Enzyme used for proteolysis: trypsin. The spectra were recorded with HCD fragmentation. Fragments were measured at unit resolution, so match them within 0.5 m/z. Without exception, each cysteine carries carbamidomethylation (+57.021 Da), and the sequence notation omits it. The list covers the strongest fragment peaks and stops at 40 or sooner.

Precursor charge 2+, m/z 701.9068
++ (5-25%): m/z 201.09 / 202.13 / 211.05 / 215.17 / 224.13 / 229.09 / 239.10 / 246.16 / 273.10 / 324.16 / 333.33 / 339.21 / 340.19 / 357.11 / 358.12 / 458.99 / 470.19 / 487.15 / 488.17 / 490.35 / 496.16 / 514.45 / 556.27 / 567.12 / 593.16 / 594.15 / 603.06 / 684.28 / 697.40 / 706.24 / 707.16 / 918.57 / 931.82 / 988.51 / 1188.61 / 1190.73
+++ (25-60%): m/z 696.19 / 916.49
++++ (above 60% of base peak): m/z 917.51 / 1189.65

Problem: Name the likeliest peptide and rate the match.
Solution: TISNAPIIFISAR (confidence 0.99)

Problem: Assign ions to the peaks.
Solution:
215.17 → b_2
229.09 → y_2-17
246.16 → y_2
333.33 → y_3
470.19 → b_5-17
487.15 → b_5
556.27 → a_6
567.12 → b_6-17
593.16 → y_5
706.24 → y_6
916.49 → y_8
1188.61 → y_11

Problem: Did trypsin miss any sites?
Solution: None present.